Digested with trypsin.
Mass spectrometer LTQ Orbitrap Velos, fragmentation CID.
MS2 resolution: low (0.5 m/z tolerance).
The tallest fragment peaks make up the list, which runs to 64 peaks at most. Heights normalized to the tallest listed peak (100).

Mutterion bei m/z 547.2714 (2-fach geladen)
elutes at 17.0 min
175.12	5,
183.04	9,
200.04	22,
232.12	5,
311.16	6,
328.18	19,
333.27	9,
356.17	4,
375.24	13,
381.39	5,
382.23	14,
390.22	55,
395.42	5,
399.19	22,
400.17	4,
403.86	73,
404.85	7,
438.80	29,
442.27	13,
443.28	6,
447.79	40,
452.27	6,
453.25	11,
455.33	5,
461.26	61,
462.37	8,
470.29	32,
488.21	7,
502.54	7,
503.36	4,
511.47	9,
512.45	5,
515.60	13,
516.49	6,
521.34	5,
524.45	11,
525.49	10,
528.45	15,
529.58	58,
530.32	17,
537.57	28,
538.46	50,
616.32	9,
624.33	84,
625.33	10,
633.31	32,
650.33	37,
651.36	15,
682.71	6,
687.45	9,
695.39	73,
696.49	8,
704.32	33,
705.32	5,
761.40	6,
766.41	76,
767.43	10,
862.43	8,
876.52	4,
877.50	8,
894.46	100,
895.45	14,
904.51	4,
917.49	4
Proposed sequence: AQQAAYAGTGR (near certain, 99%)
Modified residues: none | Calculated monoisotopic mass: 1092.5312 Da | Explained intensity: 68% | Cleavages seen: 9 of 10 | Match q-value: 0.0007 | Residues the ladder does not order: A1-Q2
Peak annotations:
175.12	5 "y1",
183.04	9 "b2-17",
200.04	22 "b2",
232.12	5 "y2",
311.16	6 "b3-17",
328.18	19 "b3",
333.27	9 "y3",
356.17	4 "?",
375.24	13 "?",
381.39	5 "?",
382.23	14 "b4-17",
390.22	55 "y4",
395.42	5 "?",
399.19	22 "b4",
400.17	4 "b4 M+1",
403.86	73 "?",
404.85	7 "?",
438.80	29 "?",
442.27	13 "a5",
443.28	6 "?",
447.79	40 "y9^2",
452.27	6 "b5-18",
453.25	11 "b5-17",
455.33	5 "?",
461.26	61 "y5",
462.37	8 "y5 M+1",
470.29	32 "b5",
488.21	7 "?",
502.54	7 "?",
503.36	4 "?",
511.47	9 "?",
512.45	5 "?",
515.60	13 "?",
516.49	6 "?",
521.34	5 "?",
524.45	11 "?",
525.49	10 "?",
528.45	15 "?",
529.58	58 "?",
530.32	17 "?",
537.57	28 "?",
538.46	50 "prec-18^2",
616.32	9 "b6-17",
624.33	84 "y6",
625.33	10 "y6 M+1",
633.31	32 "b6",
650.33	37 "?",
651.36	15 "?",
682.71	6 "?",
687.45	9 "?",
695.39	73 "y7",
696.49	8 "y7 M+1",
704.32	33 "b7",
705.32	5 "b7 M+1",
761.40	6 "b8",
766.41	76 "y8",
767.43	10 "y8 M+1",
862.43	8 "b9",
876.52	4 "y9-18",
877.50	8 "y9-17",
894.46	100 "y9",
895.45	14 "y9 M+1",
904.51	4 "?",
917.49	4 "?"